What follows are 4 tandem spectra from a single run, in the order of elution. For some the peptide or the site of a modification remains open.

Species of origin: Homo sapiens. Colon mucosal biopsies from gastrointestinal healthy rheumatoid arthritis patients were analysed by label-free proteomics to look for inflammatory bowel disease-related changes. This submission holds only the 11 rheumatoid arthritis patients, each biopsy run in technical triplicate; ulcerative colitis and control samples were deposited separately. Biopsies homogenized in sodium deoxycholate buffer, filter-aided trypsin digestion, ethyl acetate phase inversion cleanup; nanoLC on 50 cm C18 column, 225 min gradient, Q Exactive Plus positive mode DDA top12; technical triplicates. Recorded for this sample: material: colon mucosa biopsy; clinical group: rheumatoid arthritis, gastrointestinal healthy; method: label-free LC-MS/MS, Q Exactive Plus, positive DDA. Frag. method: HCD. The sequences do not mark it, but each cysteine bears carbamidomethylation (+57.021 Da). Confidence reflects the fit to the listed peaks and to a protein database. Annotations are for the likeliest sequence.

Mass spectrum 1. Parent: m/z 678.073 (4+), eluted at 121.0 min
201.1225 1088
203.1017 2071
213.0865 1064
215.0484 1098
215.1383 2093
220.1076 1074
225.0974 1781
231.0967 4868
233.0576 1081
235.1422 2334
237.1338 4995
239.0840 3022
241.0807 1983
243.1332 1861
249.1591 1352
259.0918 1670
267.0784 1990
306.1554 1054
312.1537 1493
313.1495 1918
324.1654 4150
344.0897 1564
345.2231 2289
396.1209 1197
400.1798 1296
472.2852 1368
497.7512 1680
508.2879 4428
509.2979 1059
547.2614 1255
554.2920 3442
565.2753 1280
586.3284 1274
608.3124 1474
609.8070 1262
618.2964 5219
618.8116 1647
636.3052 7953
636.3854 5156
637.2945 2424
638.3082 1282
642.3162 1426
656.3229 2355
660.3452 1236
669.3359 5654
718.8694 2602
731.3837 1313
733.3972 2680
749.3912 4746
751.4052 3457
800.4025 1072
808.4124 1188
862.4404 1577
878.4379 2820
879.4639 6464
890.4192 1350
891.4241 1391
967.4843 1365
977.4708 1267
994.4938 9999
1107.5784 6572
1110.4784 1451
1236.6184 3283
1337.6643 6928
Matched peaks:
internal VT	201.12
internal TE-CO	203.10
internal TE-H2O	213.09
internal LE-CO	215.14
internal TE	231.10
internal EE-H2O	241.08
internal LE	243.13
internal EE	259.09
internal PSGA	313.15
y3	345.22
y8++	497.75
y4	508.29
y9++	554.29
y10-H2O++	609.81
y10++	618.81
y5	636.39
y11++	669.34
y12++	718.87
y6-H2O	733.40
y6	751.41
y13++	800.40
y7-NH3	862.44
y7	879.46
y8-NH3	977.47
y8	994.49
y9	1107.58
y10	1236.62
y11	1337.66
Possible peptides:
1. (ac)-HSPSGALEECYVTEIDQDKYAVR | good, 90%
Monoisotopic mass: 2708.2388 Da; Share of listed intensity explained: 55%; Bond coverage: 11 of 22

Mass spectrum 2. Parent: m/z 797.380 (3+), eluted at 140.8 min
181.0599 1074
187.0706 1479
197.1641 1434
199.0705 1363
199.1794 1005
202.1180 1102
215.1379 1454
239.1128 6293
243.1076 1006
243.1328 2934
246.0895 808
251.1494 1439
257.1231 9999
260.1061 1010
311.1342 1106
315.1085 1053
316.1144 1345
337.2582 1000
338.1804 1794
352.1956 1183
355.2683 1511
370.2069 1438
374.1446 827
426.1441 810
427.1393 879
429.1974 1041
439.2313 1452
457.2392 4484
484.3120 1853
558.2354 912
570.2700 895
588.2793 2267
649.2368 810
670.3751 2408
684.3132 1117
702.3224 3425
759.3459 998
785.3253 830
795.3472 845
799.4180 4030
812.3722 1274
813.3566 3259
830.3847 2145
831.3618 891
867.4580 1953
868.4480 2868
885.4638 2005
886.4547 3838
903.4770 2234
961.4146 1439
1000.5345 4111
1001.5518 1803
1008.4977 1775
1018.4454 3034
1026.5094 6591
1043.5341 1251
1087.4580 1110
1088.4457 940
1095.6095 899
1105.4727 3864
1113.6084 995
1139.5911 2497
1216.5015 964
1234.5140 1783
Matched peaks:
internal EG	187.07
internal LE-CO	215.14
y2-H2O	239.11
internal QN	243.11
internal LE	243.13
internal NM	246.09
internal IH	251.15
y2	257.12
internal MQ	260.11
internal EGE	316.11
b3-H2O	337.26
internal SIH	338.18
y3-H2O	352.20
b3	355.27
y3	370.21
internal LEGE	429.20
y4-H2O	439.23
y4	457.24
b4	484.31
y5-H2O	570.27
y5	588.28
b6	670.38
y6-H2O	684.31
y6	702.32
b7	799.42
y7-H2O	812.37
y7-NH3	813.36
y7	830.38
b8	886.45
y8	961.41
y9	1018.45
b9-NH3	1026.51
b9	1043.53
y10-H2O	1087.46
y10-NH3	1088.45
y10	1105.47
b10-NH3	1139.59
y11-H2O	1216.50
y11	1234.51
Possible peptides:
1. KLLEGEESR(cit)LESGMQNMSIHT | firm, 99%
Monoisotopic mass: 2389.1254 Da; Share of listed intensity explained: 73%; Bond coverage: 16 of 20

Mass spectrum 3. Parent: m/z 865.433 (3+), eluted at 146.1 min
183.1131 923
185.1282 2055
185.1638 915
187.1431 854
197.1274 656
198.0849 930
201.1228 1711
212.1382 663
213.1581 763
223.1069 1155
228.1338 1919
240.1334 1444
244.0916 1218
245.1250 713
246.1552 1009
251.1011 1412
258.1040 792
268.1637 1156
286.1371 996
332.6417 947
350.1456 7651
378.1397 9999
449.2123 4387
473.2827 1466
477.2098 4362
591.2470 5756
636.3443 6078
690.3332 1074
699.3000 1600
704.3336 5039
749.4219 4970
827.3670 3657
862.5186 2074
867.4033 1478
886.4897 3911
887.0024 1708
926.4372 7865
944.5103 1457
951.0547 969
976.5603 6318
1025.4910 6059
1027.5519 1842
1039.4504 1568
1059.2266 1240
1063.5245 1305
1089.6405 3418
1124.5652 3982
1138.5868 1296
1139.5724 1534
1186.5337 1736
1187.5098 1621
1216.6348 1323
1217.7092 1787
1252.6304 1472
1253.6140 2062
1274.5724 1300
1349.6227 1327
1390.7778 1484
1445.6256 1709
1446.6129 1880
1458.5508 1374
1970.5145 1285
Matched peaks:
a2	223.11
y2	246.16
b2	251.10
y4	473.28
b10++	591.25
y5	636.34
y6	749.42
y7	862.52
y15++	886.49
y8	976.56
y9	1089.64
y10	1217.71
Possible peptides:
1. YSDQN(deam)VDSRDPVQLNLLYVQAR | tentative, 55%
2. YSDQ(deam)NVDSRDPVQLNLLYVQAR | speculative, 30%
3. YSDQNVDSRDPVQLNLLYVQAR picked at isotope +1 | speculative, 15%

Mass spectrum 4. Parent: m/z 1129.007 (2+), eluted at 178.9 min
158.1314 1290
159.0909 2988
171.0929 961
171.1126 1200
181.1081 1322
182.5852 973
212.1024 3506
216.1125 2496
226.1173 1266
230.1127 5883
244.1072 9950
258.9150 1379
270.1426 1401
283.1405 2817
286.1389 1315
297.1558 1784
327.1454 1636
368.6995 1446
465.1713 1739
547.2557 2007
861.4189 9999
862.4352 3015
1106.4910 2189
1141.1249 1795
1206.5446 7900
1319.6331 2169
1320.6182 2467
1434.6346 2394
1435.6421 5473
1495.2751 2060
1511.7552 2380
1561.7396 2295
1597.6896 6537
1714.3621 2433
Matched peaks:
W immonium	159.09
internal TQ-H2O	212.10
a2	216.11
internal PQ	226.12
internal TQ	230.11
b2	244.11
internal PQA	297.16
b3-H2O	327.15
y5	547.26
y8	861.42
y11	1206.54
y12	1319.63
y13	1434.63
y13 13C	1435.64
y14	1597.69
Possible peptides:
1. GWTQWYDLTEDGTRPQAMT picked at isotope +1 | good, 90%
Monoisotopic mass: 2254.9953 Da; Share of listed intensity explained: 66%; Bond coverage: 7 of 18